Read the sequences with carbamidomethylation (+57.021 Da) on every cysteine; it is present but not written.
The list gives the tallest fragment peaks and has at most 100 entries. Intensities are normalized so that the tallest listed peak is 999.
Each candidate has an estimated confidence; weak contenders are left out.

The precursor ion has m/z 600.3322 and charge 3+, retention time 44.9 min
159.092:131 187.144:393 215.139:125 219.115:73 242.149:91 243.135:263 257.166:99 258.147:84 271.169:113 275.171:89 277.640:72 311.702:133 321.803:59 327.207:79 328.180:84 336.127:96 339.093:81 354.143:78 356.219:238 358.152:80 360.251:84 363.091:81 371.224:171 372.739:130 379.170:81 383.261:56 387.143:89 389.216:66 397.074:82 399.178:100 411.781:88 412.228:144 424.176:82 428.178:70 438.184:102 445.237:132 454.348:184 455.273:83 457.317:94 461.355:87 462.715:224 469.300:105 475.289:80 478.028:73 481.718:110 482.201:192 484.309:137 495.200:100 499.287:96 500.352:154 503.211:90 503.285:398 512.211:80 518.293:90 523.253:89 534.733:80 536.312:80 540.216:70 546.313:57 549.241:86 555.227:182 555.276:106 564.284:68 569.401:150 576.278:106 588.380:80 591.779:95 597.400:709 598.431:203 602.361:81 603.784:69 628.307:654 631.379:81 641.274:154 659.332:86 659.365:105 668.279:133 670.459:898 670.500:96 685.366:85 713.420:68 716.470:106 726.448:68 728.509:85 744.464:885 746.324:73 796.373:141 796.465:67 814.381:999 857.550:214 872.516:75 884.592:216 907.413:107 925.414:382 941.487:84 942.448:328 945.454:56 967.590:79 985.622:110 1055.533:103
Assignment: KLELLFLQWSEHQK
Probability: 99%
Other possibilities: none
Modified residues: none | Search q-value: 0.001 | Observed mass: 1797.975 Da | Residues whose order the peaks leave open: K1-E3, S10-E11, Q13-K14
Explained peaks: [(275.171, "y2"), (412.228, "y3"), (628.307, "y5"), (814.381, "y6"), (942.448, "y7"), (1055.533, "y8"), (371.224, "b3"), (484.309, "b4"), (597.400, "b5"), (744.464, "b6"), (372.739, "b6++"), (857.550, "b7"), (985.622, "b8"), (258.147, "y2-NH3"), (523.253, "y4-H2O"), (796.373, "y6-H2O"), (399.178, "y6-NH3++"), (925.414, "y7-NH3"), (462.715, "y7-H2O++"), (726.448, "b6-H2O"), (967.590, "b8-H2O"), (685.366, "b11-H2O++"), (569.401, "a5"), (716.470, "a6"), (354.143, "SEH internal"), (356.219, "LEL internal"), (389.216, "FLQ internal"), (469.300, "LELL internal"), (482.201, "SEHQ internal"), (503.285, "ELLF internal"), (159.092, "W immonium")]

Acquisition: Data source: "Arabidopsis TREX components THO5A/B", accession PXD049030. Sampled organism(s): Arabidopsis thaliana. enzyme=trypsin. The experiment used maXis as its mass spectrometer.